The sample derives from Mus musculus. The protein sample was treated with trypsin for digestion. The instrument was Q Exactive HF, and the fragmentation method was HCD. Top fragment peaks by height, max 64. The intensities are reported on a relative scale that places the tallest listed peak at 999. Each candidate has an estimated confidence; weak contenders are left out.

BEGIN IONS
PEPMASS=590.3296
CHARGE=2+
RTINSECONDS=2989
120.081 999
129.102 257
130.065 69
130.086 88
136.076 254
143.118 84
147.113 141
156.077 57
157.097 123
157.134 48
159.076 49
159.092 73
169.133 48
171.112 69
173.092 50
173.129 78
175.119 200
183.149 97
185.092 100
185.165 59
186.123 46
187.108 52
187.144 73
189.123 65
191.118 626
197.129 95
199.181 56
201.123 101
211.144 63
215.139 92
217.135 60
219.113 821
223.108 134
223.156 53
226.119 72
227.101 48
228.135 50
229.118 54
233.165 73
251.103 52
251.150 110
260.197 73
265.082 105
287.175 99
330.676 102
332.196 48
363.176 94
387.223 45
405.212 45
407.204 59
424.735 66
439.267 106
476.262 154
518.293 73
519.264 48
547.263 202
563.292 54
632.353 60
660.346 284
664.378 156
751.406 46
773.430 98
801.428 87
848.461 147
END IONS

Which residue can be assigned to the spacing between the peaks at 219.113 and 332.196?
The two peaks differ by 113.083; this matches leucine or isoleucine (L/I), residue mass 113.084.

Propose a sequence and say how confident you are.
1) FALPSPQHILG, probability 99%

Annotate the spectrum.
120.081 → imm. F
219.113 → b2
191.118 → a2
660.346 → internal PSPQHI
547.263 → internal PSPQH
664.378 → y6
476.262 → internal PQHI
848.461 → y8
439.267 → y4
363.176 → internal PQH
171.112 → y2-H2O
424.735 → y8^2
189.123 → y2
332.196 → b3
751.406 → y7

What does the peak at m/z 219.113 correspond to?
The peak at m/z 219.113 is assigned to b2, which represents the first 2 residues (FA), charge 1+.

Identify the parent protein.
NADH-cytochrome b5 reductase 3 (Cyb5r3, Q9DCN2), residues 62 to 72.

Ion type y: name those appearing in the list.
y2, y4, y6, y7 and y8.

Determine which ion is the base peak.
m/z 120.081 is due to imm. F, that is, the immonium ion of phenylalanine.